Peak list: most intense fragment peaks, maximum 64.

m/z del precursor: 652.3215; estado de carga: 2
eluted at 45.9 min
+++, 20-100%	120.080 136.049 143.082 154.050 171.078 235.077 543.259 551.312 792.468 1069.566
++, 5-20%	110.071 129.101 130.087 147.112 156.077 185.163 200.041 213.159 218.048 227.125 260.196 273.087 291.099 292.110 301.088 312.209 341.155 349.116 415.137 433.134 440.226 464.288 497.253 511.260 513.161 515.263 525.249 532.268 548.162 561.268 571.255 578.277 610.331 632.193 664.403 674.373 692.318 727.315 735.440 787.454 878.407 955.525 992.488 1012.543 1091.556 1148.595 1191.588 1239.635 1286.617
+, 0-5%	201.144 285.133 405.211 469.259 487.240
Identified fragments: 147.11 (y1 +K), 260.20 (y2 +L), 464.29 (y4 +GF), 551.31 (y5 +S), 664.40 (y6 +L), 735.44 (y7 +A), 792.47 (y8 +G), 955.53 (y9 +Y), 1012.54 (y10 +G), 1069.57 (y11 +G), 235.08 (b2 +SM[Oxidation]), 349.12 (b4 +GG), 129.10 (y1-H2O), 130.09 (y1-NH3), 469.26 (y9-H2O++), 405.21 (internal YGAL), 120.08 (imm. F)
Match: SM[Oxidation]GGYGALSGFLK (confidence 99%)
Elemental formula: C58H90N14O18S; Calculated monoisotopic mass: 1302.6278 Da; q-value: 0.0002

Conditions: Enzymatic digestion was performed using trypsin.